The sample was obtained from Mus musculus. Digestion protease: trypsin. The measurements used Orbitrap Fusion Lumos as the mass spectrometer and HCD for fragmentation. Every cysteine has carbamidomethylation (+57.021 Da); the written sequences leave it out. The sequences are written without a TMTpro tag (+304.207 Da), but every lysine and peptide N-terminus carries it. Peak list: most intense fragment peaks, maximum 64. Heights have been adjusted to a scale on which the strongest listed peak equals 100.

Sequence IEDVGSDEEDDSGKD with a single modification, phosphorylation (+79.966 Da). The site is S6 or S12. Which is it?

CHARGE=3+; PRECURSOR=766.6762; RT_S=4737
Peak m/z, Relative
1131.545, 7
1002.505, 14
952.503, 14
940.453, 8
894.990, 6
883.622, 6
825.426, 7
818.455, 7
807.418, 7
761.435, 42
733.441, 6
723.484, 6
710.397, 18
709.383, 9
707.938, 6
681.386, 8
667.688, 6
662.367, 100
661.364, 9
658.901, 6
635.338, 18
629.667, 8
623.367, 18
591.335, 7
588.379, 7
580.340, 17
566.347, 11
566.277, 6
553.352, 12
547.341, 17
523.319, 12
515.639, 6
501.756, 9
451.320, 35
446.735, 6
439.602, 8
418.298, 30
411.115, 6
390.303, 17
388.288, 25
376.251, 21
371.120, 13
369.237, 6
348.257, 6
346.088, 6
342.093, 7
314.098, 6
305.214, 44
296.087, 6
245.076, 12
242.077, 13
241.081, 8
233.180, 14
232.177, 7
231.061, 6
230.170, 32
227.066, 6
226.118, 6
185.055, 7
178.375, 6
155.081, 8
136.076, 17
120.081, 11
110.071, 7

S6 is the modified position, so the peptide reads IEDVGS[Phospho]DEEDDSGKD. S6, not S12, is consistent with y4 at 710.397, y5 at 825.426 and y6 at 940.453.

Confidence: 0.99
Assignments: b3 (662.367); tag ion (305.214); b4 (761.435); b1 (418.298); y3 (623.367); y4 (710.397); b2 (547.341); a1 (390.303); b7-H3PO4 (1002.505); y2 (566.347); y6 (940.453); y5 (825.426); b5 (818.455); b8-H3PO4 (1131.545); y5-H2O (807.418); a4 (733.441)